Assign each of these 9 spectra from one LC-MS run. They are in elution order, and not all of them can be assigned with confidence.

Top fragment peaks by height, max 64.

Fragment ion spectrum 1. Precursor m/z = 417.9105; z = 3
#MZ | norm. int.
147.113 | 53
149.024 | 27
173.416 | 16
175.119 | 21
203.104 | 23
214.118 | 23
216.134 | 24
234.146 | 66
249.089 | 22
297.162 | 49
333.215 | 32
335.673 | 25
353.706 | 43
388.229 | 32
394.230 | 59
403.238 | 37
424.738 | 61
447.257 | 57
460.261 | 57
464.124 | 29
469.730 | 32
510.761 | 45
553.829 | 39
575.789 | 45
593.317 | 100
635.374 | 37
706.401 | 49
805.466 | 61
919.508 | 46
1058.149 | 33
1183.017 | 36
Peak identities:
- y1 +K, 147.11
- y2 +S, 234.15
- y3 +V, 333.22
- y4 +N, 447.26
- b5, 593.32
- b5^2, 297.16
- b6 +I, 706.40
- b6^2, 353.71
- b7 +V, 805.47
- b7^2, 403.24
- b8 +N, 919.51
- b8^2, 460.26
- y2-H2O, 216.13
- b7-H2O^2, 394.23
- int. VN, 214.12
Leading candidate: VHRAEIVNVSK (99%)
Matched intensity: 59%; Neutral mass: 1250.710 Da; Order not shown by the fragments: V1-E5

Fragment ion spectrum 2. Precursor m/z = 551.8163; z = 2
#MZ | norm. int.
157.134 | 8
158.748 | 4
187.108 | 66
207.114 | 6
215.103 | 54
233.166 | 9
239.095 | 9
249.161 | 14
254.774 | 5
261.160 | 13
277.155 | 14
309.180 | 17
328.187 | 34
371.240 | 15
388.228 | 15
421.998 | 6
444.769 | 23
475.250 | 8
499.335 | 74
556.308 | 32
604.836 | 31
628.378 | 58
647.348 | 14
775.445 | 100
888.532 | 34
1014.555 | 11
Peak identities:
- y4, 499.34
- y5 +E, 628.38
- y6 +F, 775.45
- y6^2, 388.23
- y7 +L, 888.53
- y7^2, 444.77
- b2 +DV, 215.10
- b3 +L, 328.19
- a2, 187.11
- int. LF-CO, 233.17
- int. LF, 261.16
Leading candidate: DVLFEPVRK (99%)
Matched intensity: 71%; Neutral mass: 1101.618 Da; Order not shown by the fragments: D1-V2, P6-K9

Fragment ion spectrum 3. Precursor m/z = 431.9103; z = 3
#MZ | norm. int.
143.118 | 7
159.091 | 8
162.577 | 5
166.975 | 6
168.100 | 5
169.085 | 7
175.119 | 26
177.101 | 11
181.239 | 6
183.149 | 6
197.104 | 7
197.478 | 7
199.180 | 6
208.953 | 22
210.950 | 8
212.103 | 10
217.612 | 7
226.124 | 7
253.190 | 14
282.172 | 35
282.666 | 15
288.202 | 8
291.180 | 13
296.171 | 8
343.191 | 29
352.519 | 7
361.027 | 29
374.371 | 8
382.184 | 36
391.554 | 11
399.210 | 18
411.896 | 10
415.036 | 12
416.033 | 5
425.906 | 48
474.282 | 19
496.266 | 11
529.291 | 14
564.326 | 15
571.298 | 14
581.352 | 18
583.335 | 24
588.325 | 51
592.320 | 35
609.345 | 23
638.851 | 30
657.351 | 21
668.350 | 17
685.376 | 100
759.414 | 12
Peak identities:
- y1 +R, 175.12
- y2 +I, 288.20
- y3 +W, 474.28
- y4 +N, 588.33
- y5 +P, 685.38
- y5^2, 343.19
- y9^2, 583.34
- b3 +QNR, 399.21
- b4 +P, 496.27
- b5 +I, 609.35
- y4-NH3, 571.30
- y5-NH3, 668.35
- b3-NH3, 382.18
- b5-NH3, 592.32
- b5-H2O^2, 296.17
- a5, 581.35
- precursor-H2O^3, 425.91
- int. PN, 212.10
- W immonium, 159.09
Leading candidate: QNRPIPNWIR (99%)
Matched intensity: 58%; Neutral mass: 1292.709 Da; Order not shown by the fragments: N2-R3

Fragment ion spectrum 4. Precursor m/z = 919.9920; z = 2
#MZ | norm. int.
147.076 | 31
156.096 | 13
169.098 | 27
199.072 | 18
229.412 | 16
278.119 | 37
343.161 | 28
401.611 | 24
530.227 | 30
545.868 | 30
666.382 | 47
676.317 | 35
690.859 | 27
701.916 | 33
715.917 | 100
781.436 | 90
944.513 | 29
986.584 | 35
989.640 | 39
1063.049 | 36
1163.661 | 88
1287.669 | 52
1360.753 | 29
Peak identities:
- y1 +Q, 147.08
- y2 +M, 278.12
- y6, 676.32
- b11, 1163.66
- b13^2 +PA, 666.38
- b14^2 +V, 715.92
- b15^2 +M, 781.44
- b2-NH3, 169.10
Leading candidate: KGWTARPGVPIPAVMMQ (90%)
Matched intensity: 51%; Neutral mass: 1837.969 Da; Order not shown by the fragments: K1-I11, P12-A13

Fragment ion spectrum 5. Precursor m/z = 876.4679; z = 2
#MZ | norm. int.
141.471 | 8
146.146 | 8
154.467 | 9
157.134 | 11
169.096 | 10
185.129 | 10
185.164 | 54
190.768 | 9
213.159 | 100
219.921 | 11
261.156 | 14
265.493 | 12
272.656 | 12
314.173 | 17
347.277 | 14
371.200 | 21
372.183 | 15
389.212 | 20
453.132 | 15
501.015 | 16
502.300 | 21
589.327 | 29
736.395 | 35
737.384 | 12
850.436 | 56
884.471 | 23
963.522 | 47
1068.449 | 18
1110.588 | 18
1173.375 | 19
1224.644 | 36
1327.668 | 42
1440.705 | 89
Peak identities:
- y2 +NK, 261.16
- y3 +Q, 389.21
- y4 +I, 502.30
- y5 +S, 589.33
- y6 +F, 736.40
- y7 +N, 850.44
- y8 +I, 963.52
- y9 +F, 1110.59
- y12 +DTN, 1440.71
- b2 +VL, 213.16
- y3-H2O, 371.20
- y3-NH3, 372.18
- a2, 185.16
Leading candidate: VLVDTNFINFSIQNK (99%)
Matched intensity: 62%; Neutral mass: 1750.921 Da; Order not shown by the fragments: V1-L2, D4-N6, N14-K15

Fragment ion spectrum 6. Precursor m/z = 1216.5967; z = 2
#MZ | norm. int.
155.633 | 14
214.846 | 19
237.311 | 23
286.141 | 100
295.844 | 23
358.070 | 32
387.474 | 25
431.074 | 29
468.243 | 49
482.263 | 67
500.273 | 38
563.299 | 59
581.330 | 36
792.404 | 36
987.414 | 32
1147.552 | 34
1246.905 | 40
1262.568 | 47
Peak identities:
- y10, 1147.55
- y11 +D, 1262.57
- b3 +EGV, 286.14
- b5 +IT, 500.27
- b5-H2O, 482.26
- b6-H2O, 581.33
Leading candidate: EGVITVADGNTLDNELEVVEGMK (60%)
Neutral mass: 2431.179 Da

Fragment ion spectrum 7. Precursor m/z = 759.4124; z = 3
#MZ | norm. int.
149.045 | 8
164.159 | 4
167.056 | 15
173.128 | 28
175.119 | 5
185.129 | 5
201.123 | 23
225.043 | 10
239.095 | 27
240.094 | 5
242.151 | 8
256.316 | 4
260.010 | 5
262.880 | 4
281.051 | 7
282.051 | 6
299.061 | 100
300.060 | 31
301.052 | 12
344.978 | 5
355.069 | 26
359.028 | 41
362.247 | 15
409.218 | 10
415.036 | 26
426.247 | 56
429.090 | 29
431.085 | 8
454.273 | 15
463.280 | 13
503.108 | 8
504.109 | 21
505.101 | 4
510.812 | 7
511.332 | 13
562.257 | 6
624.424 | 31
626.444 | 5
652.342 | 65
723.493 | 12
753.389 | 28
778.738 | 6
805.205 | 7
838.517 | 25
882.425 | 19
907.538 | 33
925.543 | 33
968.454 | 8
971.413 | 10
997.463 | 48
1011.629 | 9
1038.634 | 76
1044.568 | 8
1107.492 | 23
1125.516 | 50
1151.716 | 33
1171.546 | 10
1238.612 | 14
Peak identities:
- y1 +R, 175.12
- y4 +PGP, 426.25
- y6 +PE, 652.34
- y7 +T, 753.39
- y8 +E, 882.43
- y9 +D, 997.46
- y10 +Q, 1125.52
- y11 +I, 1238.61
- b5, 511.33
- b6 +I, 624.42
- b7 +V, 723.49
- b7^2, 362.25
- b8 +D, 838.52
- b9 +S, 925.54
- b9^2, 463.28
- b10 +L, 1038.63
- b11 +I, 1151.72
- y4-NH3, 409.22
- y10-H2O, 1107.49
- b9-H2O, 907.54
- b9-H2O^2, 454.27
- b10-H2O^2, 510.81
- int. SL-CO, 173.13
- int. LA, 185.13
- int. SL, 201.12
- int. IQ, 242.15
Leading candidate: RIGLAIVDSLIQDETPEPGPR (99%)
Matched intensity: 59%; Neutral mass: 2275.215 Da; Order not shown by the fragments: R1-A5, P16-E17, P18-P20

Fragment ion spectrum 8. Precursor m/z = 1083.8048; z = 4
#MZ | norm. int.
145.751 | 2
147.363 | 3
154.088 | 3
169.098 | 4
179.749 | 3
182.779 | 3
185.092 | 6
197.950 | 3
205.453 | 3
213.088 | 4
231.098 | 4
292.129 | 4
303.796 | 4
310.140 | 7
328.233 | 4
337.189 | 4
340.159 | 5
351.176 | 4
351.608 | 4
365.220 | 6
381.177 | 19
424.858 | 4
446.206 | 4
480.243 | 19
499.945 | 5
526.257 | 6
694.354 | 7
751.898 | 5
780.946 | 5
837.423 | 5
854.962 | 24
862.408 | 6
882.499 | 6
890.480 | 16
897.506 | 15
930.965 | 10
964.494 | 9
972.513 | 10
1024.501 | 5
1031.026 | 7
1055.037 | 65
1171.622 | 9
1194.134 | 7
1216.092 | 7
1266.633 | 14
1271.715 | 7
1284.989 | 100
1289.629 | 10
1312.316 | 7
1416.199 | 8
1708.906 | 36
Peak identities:
- y5, 694.35
- y9, 1171.62
- y14, 1708.91
- y14^2, 854.96
- y15^2 +A, 890.48
- y20^2, 1194.13
- y34^3, 1284.99
- b2 +DP, 213.09
- b3 +P, 310.14
- b4 +A, 381.18
- b5 +V, 480.24
- b14^2, 751.90
- b3-H2O, 292.13
- b19-H2O^2, 964.49
- b27-H2O^2, 1416.20
- a2, 185.09
- int. PA, 169.10
- int. PQN, 340.16
- int. PPAV, 365.22
Leading candidate: DPPAVPPHLQHSLLGNQGSMELAYAPQNVVLNHLYIENR (90%)
Matched intensity: 55%; Neutral mass: 4331.190 Da; Order not shown by the fragments: D1-P2, P6-L14, G15-S19, M20-Y24, P26-V30, L31-L34, Y35-R39

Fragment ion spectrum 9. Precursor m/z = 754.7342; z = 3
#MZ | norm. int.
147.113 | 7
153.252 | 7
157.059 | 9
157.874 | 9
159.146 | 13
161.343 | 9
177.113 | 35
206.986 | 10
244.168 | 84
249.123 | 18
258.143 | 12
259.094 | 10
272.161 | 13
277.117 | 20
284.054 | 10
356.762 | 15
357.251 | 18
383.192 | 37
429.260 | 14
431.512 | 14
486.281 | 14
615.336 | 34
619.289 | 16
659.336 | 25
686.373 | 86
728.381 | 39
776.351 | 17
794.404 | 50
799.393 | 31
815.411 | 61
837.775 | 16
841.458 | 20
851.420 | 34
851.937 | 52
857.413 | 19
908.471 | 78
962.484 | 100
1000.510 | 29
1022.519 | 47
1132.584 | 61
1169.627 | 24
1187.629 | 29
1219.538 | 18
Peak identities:
- y1 +K, 147.11
- y2 +P, 244.17
- y3 +L, 357.25
- y5 +EE, 615.34
- y6 +A, 686.37
- y7 +E, 815.41
- y8 +F, 962.48
- y10 +GI, 1132.58
- b3 +IGT, 272.16
- b12, 1187.63
- b8-H2O, 799.39
- b12-H2O, 1169.63
- int. FE-CO, 249.12
- int. EE, 259.09
- int. FE, 277.12
- int. PGLD, 383.19
- int. PGLDYI, 659.34
Leading candidate: IGTPGLDYISLGIFEAEELPK (99%)
Matched intensity: 52%; Neutral mass: 2261.181 Da; Order not shown by the fragments: I1-T3, P4-L11

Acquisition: The biological material was derived from Arabidopsis thaliana. The study maps the protein interaction landscape of the plant SnRK1 kinase complex in Arabidopsis. This part holds affinity purification–mass spectrometry runs of GSrhino-tagged SnRK1 subunits and interactors, expressed in cell cultures or seedlings, with some experiments using DSP cross-linking or digitonin. GSrhino tag affinity purification on IgG magnetic beads from total protein extracts (some with DSP cross-linking or digitonin, or TAP), on-bead or in-solution Trypsin/Lys-C digestion, label-free LC-MS/MS on LTQ Orbitrap Velos or Q Exactive. Protein digestion was performed with trypsin.